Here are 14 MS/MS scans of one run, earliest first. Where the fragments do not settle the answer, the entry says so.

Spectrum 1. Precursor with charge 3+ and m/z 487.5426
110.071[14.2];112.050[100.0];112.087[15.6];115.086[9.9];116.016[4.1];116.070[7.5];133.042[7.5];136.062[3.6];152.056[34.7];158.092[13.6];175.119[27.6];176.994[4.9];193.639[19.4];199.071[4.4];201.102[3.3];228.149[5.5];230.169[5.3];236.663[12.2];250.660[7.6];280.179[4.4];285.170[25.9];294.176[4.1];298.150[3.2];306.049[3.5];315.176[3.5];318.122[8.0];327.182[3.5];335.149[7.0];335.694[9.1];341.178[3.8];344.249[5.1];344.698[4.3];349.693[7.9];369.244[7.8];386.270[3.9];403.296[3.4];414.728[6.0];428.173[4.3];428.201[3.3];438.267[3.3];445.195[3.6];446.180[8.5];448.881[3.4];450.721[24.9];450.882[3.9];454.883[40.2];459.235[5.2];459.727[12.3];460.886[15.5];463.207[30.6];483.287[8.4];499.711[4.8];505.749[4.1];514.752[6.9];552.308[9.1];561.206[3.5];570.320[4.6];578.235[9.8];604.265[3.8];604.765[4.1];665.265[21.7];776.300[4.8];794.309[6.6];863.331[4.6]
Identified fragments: 454.883: p-H3PO4+++, 463.207: y3, 175.119: y1, 285.170: b3-H3PO4++, 450.721: b6-H3PO4++, 665.265: y5, 193.639: b1++, 112.087: imm. R-NH3, 158.092: y1-NH3, 578.235: y4, 446.180: y3-NH3, 483.287: b2-NH3, 318.122: y2-NH3, 349.693: b4-H3PO4++, 250.660: b2++, 133.042: imm. C(cam), 335.149: y2, 514.752: b7-H3PO4++, 794.309: y6, 230.169: whole tag, 776.300: y6-H2O, 499.711: b6++, 863.331: y7-H3PO4, 386.270: b1, 445.195: y3-H2O, 561.206: y4-NH3
Top hit: (+229.16)-RNS(+79.97)ESDQC(+57.02)R (prob. 0.99)
Share of listed intensity explained: 49%
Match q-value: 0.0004
From protein: G kinase-anchoring protein 1 (GKAP1, Q5VSY0)

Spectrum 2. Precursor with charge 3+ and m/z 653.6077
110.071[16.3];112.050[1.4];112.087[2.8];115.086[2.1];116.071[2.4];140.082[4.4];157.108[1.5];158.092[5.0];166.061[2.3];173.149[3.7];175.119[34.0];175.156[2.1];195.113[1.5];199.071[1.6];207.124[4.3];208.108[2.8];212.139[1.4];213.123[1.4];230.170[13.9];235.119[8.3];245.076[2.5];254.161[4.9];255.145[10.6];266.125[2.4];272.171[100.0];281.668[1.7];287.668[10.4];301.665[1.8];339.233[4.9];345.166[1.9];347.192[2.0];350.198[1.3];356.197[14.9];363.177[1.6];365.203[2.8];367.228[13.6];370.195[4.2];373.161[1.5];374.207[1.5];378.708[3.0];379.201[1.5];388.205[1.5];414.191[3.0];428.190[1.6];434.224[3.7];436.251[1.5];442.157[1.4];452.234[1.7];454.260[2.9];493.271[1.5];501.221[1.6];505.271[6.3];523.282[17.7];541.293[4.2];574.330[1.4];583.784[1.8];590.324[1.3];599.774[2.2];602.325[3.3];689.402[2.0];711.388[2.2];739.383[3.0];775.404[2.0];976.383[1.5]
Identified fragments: 272.171: y2, 175.119: y1, 523.282: b3-H2O, 110.071: imm. H, 230.170: whole tag, 367.228: b1, 255.145: y2-NH3, 235.119: internal-PH, 158.092: y1-NH3, 339.233: a1, 254.161: y2-H2O, 207.124: internal-PH-CO, 541.293: b3, 454.260: b2, 112.087: imm. R-NH3, 245.076: internal-ED, 266.125: internal-HQ, 775.404: b5, 452.234: b6++, 363.177: internal-PHQ, 436.251: b2-H2O, 388.205: b5++, 157.108: y1-H2O, 379.201: b5-H2O++
Top hit: (+229.16)-HSSPHQS(+79.97)EDEEDPR (prob. 0.80); or (+229.16)-HSS(+79.97)PHQSEDEEDPR (prob. 0.15)
From protein: Glycogen [starch] synthase, muscle (GYS1, P13807)

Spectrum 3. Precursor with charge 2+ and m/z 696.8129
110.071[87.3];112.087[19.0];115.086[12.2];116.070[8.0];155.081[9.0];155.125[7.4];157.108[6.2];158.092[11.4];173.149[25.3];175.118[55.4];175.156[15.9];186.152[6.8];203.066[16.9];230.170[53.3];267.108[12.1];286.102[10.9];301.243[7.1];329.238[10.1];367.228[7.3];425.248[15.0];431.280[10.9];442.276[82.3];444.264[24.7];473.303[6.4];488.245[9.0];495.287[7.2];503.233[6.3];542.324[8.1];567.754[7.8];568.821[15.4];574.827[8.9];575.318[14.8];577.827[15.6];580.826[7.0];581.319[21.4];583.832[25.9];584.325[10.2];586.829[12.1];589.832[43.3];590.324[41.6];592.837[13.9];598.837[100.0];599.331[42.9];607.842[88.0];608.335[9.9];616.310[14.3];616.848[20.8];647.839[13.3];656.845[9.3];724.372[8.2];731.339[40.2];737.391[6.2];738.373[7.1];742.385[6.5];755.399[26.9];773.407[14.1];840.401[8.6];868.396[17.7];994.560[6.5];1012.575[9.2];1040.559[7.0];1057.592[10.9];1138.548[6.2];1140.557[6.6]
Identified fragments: 442.276: y4, 175.118: y1, 230.170: whole tag, 112.087: imm. R-NH3, 425.248: y4-NH3, 647.839: p-H3PO4++, 158.092: y1-NH3, 542.324: b3-H3PO4, 742.385: y8-H3PO4, 157.108: y1-H2O
Top hit: (+229.16)-S(+79.97)RSGSS(+79.97)PGLR (prob. 0.60); or (+229.16)-SRS(+79.97)GSS(+79.97)PGLR (prob. 0.15); or (+229.16)-S(+79.97)RSGS(+79.97)SPGLR (prob. 0.05)

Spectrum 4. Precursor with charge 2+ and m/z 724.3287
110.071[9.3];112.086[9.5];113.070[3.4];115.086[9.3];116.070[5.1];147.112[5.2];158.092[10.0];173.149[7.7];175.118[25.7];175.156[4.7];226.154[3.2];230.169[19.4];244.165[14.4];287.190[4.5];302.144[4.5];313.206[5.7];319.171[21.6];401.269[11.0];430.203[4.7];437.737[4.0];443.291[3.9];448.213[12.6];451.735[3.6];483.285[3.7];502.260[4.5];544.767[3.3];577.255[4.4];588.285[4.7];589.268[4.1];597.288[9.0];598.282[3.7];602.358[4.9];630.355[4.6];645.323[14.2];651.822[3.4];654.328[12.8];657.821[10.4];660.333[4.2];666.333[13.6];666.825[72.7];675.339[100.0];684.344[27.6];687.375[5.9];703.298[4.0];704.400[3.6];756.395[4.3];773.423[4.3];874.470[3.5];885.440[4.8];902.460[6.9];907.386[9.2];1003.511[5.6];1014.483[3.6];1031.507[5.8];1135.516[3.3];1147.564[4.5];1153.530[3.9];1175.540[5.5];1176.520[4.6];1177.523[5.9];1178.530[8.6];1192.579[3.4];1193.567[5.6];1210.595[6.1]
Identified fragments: 675.339: p-H3PO4++, 175.118: y1, 319.171: y3, 230.169: whole tag, 448.213: y4, 158.092: y1-NH3, 112.086: imm. R-NH3, 907.386: y9-H3PO4, 902.460: b7-H3PO4, 687.375: b5-NH3, 1031.507: b8-H3PO4, 430.203: y4-H2O, 588.285: b10-H3PO4++, 630.355: b4-NH3, 287.190: b1, 302.144: y3-NH3, 577.255: y5, 773.423: b6-H3PO4, 703.298: y7-H3PO4, 443.291: b2, 483.285: b3-NH3, 451.735: b7-H3PO4++, 704.400: b5, 544.767: b9-H3PO4++
Top hit: (+229.16)-GRGFGS(+79.97)EEGSR (prob. 0.99)
Share of listed intensity explained: 45%
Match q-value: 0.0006
From protein: RNA-binding protein 8A (RBM8A, Q9Y5S9)

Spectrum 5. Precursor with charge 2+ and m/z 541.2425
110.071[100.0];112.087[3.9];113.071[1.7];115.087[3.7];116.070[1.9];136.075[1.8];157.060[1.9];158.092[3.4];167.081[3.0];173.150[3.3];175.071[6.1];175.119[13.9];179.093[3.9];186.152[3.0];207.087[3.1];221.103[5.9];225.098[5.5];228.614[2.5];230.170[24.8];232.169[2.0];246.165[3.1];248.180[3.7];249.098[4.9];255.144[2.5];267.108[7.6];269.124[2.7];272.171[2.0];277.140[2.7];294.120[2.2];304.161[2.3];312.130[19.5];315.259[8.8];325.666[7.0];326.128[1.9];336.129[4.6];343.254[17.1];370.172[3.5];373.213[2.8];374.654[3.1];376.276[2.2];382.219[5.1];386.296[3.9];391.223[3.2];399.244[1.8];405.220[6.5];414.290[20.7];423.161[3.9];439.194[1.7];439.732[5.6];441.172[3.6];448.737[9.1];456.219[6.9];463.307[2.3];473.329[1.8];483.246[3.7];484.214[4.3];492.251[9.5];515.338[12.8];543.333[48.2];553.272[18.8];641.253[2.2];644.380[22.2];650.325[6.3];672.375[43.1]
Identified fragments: 110.071: imm. H, 543.333: b3, 672.375: b4, 230.170: whole tag, 644.380: a4, 414.290: b2, 312.130: y3-H3PO4, 343.254: b1, 515.338: a3, 492.251: p-H3PO4++, 315.259: a1, 267.108: internal-EH, 405.220: b5++, 175.071: y2-H3PO4, 439.732: b6-H3PO4++, 249.098: internal-EH-H2O, 386.296: a2, 441.172: y4-H3PO4, 641.253: y6-H3PO4
Top hit: (+229.16)-LAEEHS(+79.97)S (prob. 0.90); or (+229.16)-LAEEHSS(+79.97) (prob. 0.10)
Share of listed intensity explained: 67%
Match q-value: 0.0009
From protein: ATP synthase F(1) complex subunit beta, mitochondrial (ATP5F1B, P06576)

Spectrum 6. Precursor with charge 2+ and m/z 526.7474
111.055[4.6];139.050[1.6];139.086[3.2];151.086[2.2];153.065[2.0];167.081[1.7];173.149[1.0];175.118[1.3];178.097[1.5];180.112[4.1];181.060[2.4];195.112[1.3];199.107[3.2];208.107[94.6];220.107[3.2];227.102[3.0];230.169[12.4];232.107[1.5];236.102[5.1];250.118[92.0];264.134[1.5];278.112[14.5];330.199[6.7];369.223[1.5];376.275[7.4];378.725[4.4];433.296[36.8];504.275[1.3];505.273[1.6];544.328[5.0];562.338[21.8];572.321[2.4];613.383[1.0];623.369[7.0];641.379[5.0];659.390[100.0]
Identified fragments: 659.390: y4, 433.296: y2, 562.338: y3, 230.169: whole tag, 376.275: y1, 330.199: y4++, 544.328: y3-H2O, 641.379: y4-H2O, 378.725: y5++, 199.107: internal-PE-CO, 227.102: internal-PE, 195.112: internal-PP
Top hit: (+42.01)-SS(+79.97)PPEGK(+229.16) (prob. 0.90); or (+42.01)-S(+79.97)SPPEGK(+229.16) (prob. 0.10)
Share of listed intensity explained: 45%
From protein: Death-associated protein 1 (DAP, P51397)

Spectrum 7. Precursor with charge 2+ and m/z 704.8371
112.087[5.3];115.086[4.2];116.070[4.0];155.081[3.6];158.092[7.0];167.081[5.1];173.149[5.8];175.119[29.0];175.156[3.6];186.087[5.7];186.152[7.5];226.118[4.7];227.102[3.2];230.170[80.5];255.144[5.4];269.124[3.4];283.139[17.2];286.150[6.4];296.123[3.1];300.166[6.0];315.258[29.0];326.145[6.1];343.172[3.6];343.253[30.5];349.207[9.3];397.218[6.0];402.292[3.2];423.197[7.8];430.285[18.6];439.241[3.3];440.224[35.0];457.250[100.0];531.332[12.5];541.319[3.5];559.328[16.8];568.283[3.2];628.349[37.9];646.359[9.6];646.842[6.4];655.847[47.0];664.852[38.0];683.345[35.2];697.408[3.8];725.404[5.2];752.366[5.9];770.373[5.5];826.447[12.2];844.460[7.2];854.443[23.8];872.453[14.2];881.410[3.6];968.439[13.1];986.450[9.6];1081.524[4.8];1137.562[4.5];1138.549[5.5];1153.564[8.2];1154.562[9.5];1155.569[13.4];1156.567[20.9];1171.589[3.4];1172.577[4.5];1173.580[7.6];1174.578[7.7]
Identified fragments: 457.250: y4, 230.170: whole tag, 655.847: p-H3PO4++, 628.349: b4-H3PO4, 683.345: y6, 440.224: y4-NH3, 343.253: b1, 175.119: y1, 315.258: a1, 854.443: b6-H3PO4, 430.285: b2, 283.139: internal-PGQ, 559.328: b3, 968.439: y9-H3PO4, 531.332: a3, 158.092: y1-NH3, 286.150: y2-NH3, 752.366: y7-H3PO4, 186.087: internal-GQ, 112.087: imm. R-NH3, 725.404: b5-H3PO4, 881.410: y8-H3PO4, 343.172: y3-NH3, 155.081: internal-PG, 541.319: b3-H2O, 439.241: y4-H2O, 227.102: internal-PE, 402.292: a2, 568.283: y5-H2O
Top hit: (+229.16)-ISES(+79.97)PEPGQR (prob. 0.99)
Share of listed intensity explained: 68%
From protein: Transcription regulator protein BACH1 (BACH1, O14867)

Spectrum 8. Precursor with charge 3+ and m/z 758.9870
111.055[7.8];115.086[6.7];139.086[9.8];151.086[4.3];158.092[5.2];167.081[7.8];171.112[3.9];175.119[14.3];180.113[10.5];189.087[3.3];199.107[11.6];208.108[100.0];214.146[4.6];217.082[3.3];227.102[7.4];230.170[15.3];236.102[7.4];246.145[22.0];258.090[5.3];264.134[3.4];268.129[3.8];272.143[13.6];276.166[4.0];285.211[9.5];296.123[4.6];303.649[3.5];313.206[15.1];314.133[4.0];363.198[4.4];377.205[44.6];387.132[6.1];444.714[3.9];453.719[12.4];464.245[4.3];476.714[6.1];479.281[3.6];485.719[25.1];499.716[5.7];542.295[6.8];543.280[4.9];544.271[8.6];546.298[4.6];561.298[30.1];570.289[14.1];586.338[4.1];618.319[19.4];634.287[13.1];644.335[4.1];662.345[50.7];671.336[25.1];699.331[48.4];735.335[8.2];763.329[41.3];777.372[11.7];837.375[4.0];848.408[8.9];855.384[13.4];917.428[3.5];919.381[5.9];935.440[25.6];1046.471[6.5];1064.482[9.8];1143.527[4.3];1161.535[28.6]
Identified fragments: 662.345: y6, 699.331: b4-CH4SO, 377.205: b1, 763.329: b4, 561.298: y5, 1161.535: y11, 935.440: y9, 230.170: whole tag, 175.119: y1, 570.289: b3-CH4SO, 634.287: b3, 777.372: y7, 199.107: internal-TP, 1064.482: y10, 848.408: y8, 544.271: y5-NH3, 735.335: a4, 227.102: internal-PE, 1046.471: y10-H2O, 387.132: internal-PC(+57.02)E, 919.381: b6-H3PO4, 258.090: internal-PC(+57.02), 158.092: y1-NH3, 296.123: internal-PES-H2O, 363.198: y3, 464.245: y4, 1143.527: y11-H2O, 644.335: y6-H2O, 276.166: y2, 314.133: internal-PES, 171.112: internal-TP-CO, 917.428: y9-H2O, 189.087: internal-TS, 217.082: internal-ES
Top hit: (+229.16)-M(+15.99)PC(+57.02)ESS(+79.97)PPESADTPTSTR (prob. 0.85); or (+229.16)-M(+15.99)PC(+57.02)ES(+79.97)SPPESADTPTSTR (prob. 0.15)
Share of listed intensity explained: 56%
From protein: Proliferation marker protein Ki-67 (MKI67, P46013)

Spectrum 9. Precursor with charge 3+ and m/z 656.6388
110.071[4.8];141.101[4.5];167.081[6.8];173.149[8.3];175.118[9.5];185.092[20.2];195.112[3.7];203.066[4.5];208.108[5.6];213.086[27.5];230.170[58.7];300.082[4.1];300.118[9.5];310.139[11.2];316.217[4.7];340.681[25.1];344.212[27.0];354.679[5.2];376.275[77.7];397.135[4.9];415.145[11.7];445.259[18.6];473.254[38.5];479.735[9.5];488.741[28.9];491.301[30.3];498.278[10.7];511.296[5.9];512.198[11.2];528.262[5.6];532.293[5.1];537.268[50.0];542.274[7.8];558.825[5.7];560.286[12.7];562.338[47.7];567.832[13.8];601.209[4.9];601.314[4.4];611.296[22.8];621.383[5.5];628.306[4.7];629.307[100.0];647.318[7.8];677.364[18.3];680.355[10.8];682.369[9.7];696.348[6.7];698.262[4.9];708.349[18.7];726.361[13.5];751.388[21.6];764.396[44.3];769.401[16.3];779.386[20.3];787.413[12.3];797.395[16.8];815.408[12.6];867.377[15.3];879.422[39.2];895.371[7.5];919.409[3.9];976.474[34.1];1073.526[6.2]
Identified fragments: 629.307: b4-H3PO4, 376.275: y1, 230.170: whole tag, 537.268: y8++, 562.338: y3, 764.396: y5, 879.422: y6, 473.254: b2, 976.474: y7, 491.301: y2, 488.741: y7++, 213.086: internal-PD, 344.212: b1, 185.092: internal-PD-CO, 445.259: a2, 677.364: y4, 797.395: b6-H3PO4, 867.377: a6, 726.361: b5-H3PO4, 560.286: b3, 415.145: internal-PDSD, 512.198: internal-PPDSD, 310.139: internal-PPD, 479.735: y7-H2O++, 300.118: internal-PDS, 542.274: b3-H2O, 895.371: b6, 1073.526: y8, 528.262: y8-H2O++, 532.293: a3, 601.209: internal-PDSDAD, 316.217: a1, 203.066: internal-DS, 195.112: internal-PP
Top hit: (+229.16)-NESS(+79.97)PAPPDSDADK(+229.16) (prob. 0.98)
Share of listed intensity explained: 73%
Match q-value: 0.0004
From protein: Nonsense-mediated mRNA decay factor SMG8 (SMG8, Q8ND04)

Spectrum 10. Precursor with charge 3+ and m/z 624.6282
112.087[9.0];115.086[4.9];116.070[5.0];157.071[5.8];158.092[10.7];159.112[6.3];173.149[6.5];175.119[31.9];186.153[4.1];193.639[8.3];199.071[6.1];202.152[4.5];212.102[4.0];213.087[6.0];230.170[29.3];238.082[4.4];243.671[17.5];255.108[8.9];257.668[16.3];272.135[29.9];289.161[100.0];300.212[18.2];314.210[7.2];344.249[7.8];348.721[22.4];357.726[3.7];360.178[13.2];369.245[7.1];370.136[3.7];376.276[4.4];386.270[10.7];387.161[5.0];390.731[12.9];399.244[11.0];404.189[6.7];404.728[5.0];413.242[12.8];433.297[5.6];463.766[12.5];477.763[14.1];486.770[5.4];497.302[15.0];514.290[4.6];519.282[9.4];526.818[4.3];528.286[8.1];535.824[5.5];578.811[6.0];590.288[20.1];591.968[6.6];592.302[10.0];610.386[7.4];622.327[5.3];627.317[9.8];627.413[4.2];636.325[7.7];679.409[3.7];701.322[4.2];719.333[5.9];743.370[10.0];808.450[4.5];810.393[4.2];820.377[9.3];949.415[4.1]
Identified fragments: 289.161: y2, 175.119: y1, 272.135: y2-NH3, 230.170: whole tag, 348.721: b4-H3PO4++, 590.288: y5, 257.668: b2++, 497.302: b2-NH3, 477.763: b6-H3PO4++, 413.242: b5-H3PO4++, 386.270: b1, 158.092: y1-NH3, 592.302: p-H3PO4+++ isotope, 743.370: b11-H3PO4++, 820.377: y7, 112.087: imm. R-NH3, 193.639: b1++, 528.286: b7-H3PO4++, 636.325: b9-H3PO4++, 610.386: b3-NH3, 314.210: b3++, 404.189: y3, 591.968: p-H3PO4+++, 719.333: y6, 387.161: y3-NH3, 701.322: y6-H2O, 627.413: b3, 949.415: y8
Top hit: (+229.16)-RQIS(+79.97)EETESVDNR (prob. 0.99)
Share of listed intensity explained: 63%
From protein: E3 ubiquitin-protein ligase NEDD4 (NEDD4, P46934)

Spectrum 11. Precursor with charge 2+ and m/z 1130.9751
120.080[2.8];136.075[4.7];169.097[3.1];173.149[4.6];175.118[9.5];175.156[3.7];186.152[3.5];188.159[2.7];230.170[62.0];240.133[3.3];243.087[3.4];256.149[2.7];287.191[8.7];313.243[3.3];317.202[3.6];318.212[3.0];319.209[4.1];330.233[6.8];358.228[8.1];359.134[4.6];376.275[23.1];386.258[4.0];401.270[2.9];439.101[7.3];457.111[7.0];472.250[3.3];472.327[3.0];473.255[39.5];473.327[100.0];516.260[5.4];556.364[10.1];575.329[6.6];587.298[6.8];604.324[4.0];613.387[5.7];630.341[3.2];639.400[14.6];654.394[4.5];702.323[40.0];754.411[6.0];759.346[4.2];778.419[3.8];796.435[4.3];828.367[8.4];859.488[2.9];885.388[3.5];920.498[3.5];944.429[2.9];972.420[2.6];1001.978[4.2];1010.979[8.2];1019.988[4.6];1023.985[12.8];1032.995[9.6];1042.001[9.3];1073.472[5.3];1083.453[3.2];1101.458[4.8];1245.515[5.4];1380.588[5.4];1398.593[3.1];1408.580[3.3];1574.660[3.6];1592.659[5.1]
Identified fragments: 473.327: y2, 230.170: whole tag, 702.323: b5, 473.255: b3, 376.275: y1, 556.364: y3-H3PO4, 287.191: b1, 828.367: b7-H3PO4, 358.228: b2, 587.298: b4, 330.233: a2, 1245.515: b12-H3PO4, 1101.458: b10-H3PO4, 136.075: imm. Y, 759.346: b6, 885.388: b8-H3PO4, 1408.580: b13-H3PO4, 972.420: b9-H3PO4
Top hit: (+229.16)-GADNDGS(+79.97)GSESGYTT(+79.97)PK(+229.16) (prob. 0.60); or (+229.16)-GADNDGSGS(+79.97)ESGYTT(+79.97)PK(+229.16) (prob. 0.25); or (+229.16)-GADNDGSGSES(+79.97)GYTT(+79.97)PK(+229.16) (prob. 0.10)
From protein: FMR1-interacting protein NUFIP2 (NUFIP2, Q7Z417)

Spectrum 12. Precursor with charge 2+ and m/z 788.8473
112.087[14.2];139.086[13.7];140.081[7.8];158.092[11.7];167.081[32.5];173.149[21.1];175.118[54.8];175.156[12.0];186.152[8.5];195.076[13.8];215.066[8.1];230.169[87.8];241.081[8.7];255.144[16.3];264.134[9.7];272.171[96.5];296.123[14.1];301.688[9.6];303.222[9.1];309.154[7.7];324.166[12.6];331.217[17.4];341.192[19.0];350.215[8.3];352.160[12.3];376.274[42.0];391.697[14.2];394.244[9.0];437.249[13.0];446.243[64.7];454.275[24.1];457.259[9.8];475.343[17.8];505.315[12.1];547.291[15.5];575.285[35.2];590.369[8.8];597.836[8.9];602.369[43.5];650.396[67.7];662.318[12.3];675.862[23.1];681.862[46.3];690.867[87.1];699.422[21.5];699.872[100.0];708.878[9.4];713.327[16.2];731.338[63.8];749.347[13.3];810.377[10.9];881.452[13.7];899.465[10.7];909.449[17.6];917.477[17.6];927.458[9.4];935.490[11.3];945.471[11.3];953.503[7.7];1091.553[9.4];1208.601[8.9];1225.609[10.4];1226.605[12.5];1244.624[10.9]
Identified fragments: 272.171: y2, 230.169: whole tag, 650.396: y6-H3PO4, 446.243: b2, 731.338: b5-H3PO4, 175.118: y1, 575.285: b3, 454.275: y4-H3PO4, 341.192: y3-H3PO4, 331.217: b1, 255.144: y2-NH3, 547.291: a3, 112.087: imm. R-NH3, 662.318: b4, 158.092: y1-NH3, 927.458: b7-H3PO4, 303.222: a1
Top hit: (+229.16)-TDESS(+79.97)PVLS(+79.97)PR (prob. 0.99)
Share of listed intensity explained: 42%
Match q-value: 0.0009
From protein: Centrosomal protein POC5 (POC5, Q8NA72)

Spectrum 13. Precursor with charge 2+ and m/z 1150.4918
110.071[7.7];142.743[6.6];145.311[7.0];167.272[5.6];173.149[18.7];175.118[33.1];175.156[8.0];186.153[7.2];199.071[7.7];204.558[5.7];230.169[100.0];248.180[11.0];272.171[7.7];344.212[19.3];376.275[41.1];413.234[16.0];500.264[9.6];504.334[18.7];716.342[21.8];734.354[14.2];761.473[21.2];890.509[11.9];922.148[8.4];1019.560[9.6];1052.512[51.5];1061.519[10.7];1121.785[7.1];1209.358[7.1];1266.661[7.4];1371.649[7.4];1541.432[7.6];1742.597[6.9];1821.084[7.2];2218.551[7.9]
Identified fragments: 230.169: whole tag, 376.275: y1, 716.342: b5-H3PO4, 761.473: y5, 344.212: b1, 504.334: y2, 413.234: b2-H3PO4, 890.509: y6, 500.264: b3-H3PO4, 1019.560: y7
Top hit: (+229.16)-NS(+79.97)STDQGS(+79.97)DEEGSLQK(+229.16) (prob. 0.70); or (+229.16)-NSS(+79.97)TDQGS(+79.97)DEEGSLQK(+229.16) (prob. 0.20); or (+229.16)-NSST(+79.97)DQGS(+79.97)DEEGSLQK(+229.16) (prob. 0.10)
From protein: General transcription factor 3C polypeptide 1 (GTF3C1, Q12789)

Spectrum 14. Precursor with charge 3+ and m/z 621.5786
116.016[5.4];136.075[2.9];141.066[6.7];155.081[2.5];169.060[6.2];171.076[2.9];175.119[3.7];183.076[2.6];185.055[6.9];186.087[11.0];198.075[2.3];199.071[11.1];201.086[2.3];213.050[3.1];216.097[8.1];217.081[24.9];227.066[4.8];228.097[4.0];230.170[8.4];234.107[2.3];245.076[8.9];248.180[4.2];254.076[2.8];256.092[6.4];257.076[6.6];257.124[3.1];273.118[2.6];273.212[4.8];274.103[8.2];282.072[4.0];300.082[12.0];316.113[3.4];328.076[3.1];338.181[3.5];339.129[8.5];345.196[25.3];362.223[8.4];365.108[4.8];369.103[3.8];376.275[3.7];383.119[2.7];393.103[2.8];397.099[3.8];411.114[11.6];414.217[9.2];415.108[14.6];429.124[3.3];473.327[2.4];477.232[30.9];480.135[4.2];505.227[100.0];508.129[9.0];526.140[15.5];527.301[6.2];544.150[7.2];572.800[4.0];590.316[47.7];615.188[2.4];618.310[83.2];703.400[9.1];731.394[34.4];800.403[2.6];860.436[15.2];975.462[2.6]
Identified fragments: 505.227: b2, 618.310: b3, 590.316: a3, 731.394: b4, 477.232: a2, 345.196: b1, 217.081: y2-NH3, 860.436: b5, 186.087: internal-GQ, 703.400: a4, 245.076: internal-ED, 230.170: whole tag, 274.103: y3-NH3, 216.097: y2-H2O, 227.066: internal-ED-H2O, 316.113: internal-DEA, 257.124: internal-AGQ, 183.076: internal-EA-H2O, 273.118: y3-H2O, 975.462: b6, 201.086: internal-EA, 234.107: y2
Top hit: (+229.16)-DC(+57.02)LIEDS(+79.97)DDEAGQS (prob. 0.99)
Share of listed intensity explained: 65%
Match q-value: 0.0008
From protein: Cytoplasmic tRNA 2-thiolation protein 2 (CTU2, Q2VPK5)

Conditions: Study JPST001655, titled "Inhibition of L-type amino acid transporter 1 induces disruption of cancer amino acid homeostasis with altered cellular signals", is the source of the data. The biological source of the sample is Homo sapiens. Phosphoproteomics of three human biliary tract cancer cell lines treated briefly with the LAT1 inhibitor JPH203 versus untreated controls. Cells were treated for 15 or 30 minutes to find immediate phosphorylation signaling changes. Experimental condition: material: biliary tract cancer cells; strain: KKU-100; time: 15 min; extract: Fe(III)-IMAC phosphopeptide enrichment. The proteins were cleaved with trypsin. The experiment used Q Exactive as its mass spectrometer.